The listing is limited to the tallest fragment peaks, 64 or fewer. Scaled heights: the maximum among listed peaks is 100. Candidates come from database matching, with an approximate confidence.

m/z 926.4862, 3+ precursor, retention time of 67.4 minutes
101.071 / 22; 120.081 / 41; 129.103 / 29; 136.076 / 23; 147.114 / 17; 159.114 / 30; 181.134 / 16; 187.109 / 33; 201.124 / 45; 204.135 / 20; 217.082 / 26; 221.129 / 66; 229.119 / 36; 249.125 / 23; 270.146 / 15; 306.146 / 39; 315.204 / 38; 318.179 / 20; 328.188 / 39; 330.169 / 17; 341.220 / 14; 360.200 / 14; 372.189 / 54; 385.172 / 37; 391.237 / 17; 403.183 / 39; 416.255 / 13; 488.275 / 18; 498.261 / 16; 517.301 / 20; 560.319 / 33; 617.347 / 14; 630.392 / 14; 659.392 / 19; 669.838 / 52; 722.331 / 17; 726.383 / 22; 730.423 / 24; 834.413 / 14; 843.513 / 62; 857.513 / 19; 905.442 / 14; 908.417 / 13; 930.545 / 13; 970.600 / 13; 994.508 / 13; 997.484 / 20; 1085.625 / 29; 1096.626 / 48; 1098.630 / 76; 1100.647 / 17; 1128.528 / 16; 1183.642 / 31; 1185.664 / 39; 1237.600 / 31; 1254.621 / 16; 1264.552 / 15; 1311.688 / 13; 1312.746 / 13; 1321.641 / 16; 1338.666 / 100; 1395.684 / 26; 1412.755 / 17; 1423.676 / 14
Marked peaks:
y1+ +K	147.114
y3+ +PA	315.204
y4+ +T	416.255
y5+ +T	517.301
y8+ +NLI	857.513
y9+ +L	970.600
y10+ +D	1085.625
y12+ +NL	1312.746
b2+ +TF	249.125
b3+ +G	306.146
y1-H2O+	129.103
y2-NH3+	201.124
b8-NH3+	905.442
a2+	221.129
internal TPA	270.146
internal LNL	341.220
imm. F	120.081
imm. Y	136.076
What it could be: {"TFGIYDKPSDLNNNLDLNLITTPAK": "very strong"}
Mods: none | Formula: C124H197N31O41 | Precursor mass error: +3.0 ppm | Protein match: Probable oxidoreductase AIM17 (AIM17, P23180) | Order not shown by the fragments: T1-F2, I4-N13, N14-L15, N18-I20, P23-A24

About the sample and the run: The sample was obtained from Saccharomyces cerevisiae. Recorded for this sample: material: mitochondria; method: Orbitrap Exploris 480, DDA positive mode. Protease used: trypsin.